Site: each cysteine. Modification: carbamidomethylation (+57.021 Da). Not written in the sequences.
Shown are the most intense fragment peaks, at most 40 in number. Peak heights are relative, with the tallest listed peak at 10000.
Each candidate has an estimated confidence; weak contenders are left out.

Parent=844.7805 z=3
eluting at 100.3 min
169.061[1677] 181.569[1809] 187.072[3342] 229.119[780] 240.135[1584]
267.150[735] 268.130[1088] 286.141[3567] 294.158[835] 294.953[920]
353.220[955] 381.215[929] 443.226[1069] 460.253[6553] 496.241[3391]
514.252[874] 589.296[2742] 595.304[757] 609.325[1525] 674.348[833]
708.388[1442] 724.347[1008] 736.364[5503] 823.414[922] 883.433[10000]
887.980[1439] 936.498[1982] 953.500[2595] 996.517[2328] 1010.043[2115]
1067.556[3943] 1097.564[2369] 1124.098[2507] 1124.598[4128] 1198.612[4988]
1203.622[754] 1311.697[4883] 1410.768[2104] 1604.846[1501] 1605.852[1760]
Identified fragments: {"460.253": "y4", "589.296": "y5 +E", "736.364": "y6 +F", "883.433": "y7 +F", "996.517": "y8 +I", "1097.564": "y9 +T", "1198.612": "y10 +T", "1311.697": "y11 +I", "1410.768": "y12 +V", "1604.846": "y14 +GH", "887.980": "y15++ +K(+42.01)", "953.500": "y16++ +M", "1010.043": "y17++ +L", "1067.556": "y18++ +D", "1124.098": "y19++ +L", "187.072": "b2 +EG", "286.141": "b3 +V", "514.252": "b5 +LD", "443.226": "y4-NH3", "169.061": "b2-H2O", "268.130": "b3-H2O", "381.215": "b4-H2O", "496.241": "b5-H2O", "609.325": "b6-H2O", "1203.622": "b11-H2O", "229.119": "int. LD", "294.158": "int. GHV", "1124.598": "y19++ isotope", "1605.852": "y14 isotope"}
Top hit: EGVLDLMK(+42.01)GHVITTIFFEPSTR (very strong)
Modifications: acetylation on K8
Calculated mass: 2531.3094 Da
Intensity explained: 86%
Cleavages seen: 16 of 21
Stretches of unproven order: E1-G2, G9-H10, P19-R22

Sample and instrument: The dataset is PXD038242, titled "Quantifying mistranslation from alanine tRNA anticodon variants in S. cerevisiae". Taxonomy: Saccharomyces cerevisiae. Recorded for this sample: material: cells; medium: medium lacking leucine and uracil. Proteins were digested with trypsin. Fragmentation was carried out by HCD, with Orbitrap Eclipse as the instrument.